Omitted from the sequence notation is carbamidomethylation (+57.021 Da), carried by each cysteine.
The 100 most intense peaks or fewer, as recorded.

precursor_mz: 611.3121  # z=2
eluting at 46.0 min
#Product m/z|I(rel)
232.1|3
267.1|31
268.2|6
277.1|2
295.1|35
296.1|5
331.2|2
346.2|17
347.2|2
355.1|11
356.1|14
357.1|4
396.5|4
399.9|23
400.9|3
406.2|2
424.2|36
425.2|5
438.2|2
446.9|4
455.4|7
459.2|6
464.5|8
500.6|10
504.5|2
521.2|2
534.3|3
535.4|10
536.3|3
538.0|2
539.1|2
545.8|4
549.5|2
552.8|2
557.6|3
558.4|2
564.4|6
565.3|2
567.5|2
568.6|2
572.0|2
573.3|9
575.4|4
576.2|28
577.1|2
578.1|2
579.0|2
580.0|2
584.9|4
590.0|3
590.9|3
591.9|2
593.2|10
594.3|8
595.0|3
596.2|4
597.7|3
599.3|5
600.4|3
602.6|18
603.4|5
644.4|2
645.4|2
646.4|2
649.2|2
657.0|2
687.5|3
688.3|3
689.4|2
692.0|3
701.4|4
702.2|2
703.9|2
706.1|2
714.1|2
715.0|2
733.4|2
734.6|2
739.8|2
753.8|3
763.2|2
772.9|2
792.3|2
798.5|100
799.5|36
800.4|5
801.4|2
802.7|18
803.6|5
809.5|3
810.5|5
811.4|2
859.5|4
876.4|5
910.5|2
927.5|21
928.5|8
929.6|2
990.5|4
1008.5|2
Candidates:
* FFEPQNINGR (0.99)
Chemical formula: C55H80N16O16 | Precursor error: +12.9 ppm | Bonds covered: 7 of 9 | Neutral mass: 1220.610 Da | Order not shown by the fragments: G9-R10
Peak labels:
- 232.1: y2
- 346.2: y3
- 459.2: y4
- 573.3: y5
- 701.4: y6
- 798.5: y7
- 399.9: y7^2+
- 927.5: y8
- 295.1: b2
- 424.2: b3
- 521.2: b4
- 649.2: b5
- 876.4: b7
- 990.5: b8
- 406.2: b3-H2O
- 859.5: b7-NH3
- 267.1: a2
- 602.6: precursor-H2O^2+
- 425.2: b3 M+1
- 702.2: y6 M+1
- 799.5: y7 M+1
- 928.5: y8 M+1

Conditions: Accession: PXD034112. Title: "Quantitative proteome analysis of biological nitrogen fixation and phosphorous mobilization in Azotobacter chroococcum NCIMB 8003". Sample details: organism: Azotobacter chroococcum; strain: NCIMB 8003; material: cells. Peptides were produced with trypsin as the protease. MS instrument: Orbitrap Fusion | fragmentation: CID. Fragment m/z values are accurate only to about 0.5.